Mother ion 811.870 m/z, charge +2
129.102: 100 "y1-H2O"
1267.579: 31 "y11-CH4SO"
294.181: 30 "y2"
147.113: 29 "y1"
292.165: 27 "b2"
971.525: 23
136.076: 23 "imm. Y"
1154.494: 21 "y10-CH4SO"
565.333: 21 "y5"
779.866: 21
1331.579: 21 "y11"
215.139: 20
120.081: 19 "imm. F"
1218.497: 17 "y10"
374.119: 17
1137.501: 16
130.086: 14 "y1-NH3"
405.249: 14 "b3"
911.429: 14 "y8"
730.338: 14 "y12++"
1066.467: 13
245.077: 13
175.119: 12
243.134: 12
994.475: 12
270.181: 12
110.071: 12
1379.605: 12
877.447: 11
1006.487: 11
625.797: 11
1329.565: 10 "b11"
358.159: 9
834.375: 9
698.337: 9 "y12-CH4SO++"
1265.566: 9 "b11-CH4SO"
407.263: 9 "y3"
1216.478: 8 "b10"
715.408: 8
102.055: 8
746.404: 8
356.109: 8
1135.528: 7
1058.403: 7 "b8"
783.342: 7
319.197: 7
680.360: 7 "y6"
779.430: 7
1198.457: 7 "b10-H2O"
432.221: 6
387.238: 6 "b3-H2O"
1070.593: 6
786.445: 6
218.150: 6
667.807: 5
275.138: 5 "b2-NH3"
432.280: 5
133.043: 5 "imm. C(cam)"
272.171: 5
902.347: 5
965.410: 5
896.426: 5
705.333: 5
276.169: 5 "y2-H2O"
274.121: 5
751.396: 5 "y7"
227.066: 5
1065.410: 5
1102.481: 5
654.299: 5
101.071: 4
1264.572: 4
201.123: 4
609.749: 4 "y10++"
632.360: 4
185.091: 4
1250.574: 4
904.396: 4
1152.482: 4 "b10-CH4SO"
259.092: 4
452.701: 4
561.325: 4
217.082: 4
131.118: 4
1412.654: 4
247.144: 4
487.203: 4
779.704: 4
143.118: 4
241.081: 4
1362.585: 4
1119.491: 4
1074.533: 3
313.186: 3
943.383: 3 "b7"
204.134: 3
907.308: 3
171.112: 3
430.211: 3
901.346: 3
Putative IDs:
- YKLC(+57.02)M(+15.99)C(+57.02)ADGTLFK [very strong]
Explained intensity: 51%; Measured neutral mass: 1621.725 Da

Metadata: The sample analysed here came from Homo sapiens. The sample: material: right atrium biopsy; clinical group: mitral valve regurgitation; fraction: 10. Protease: trypsin. Precursors were fragmented using HCD; instrument: Q Exactive.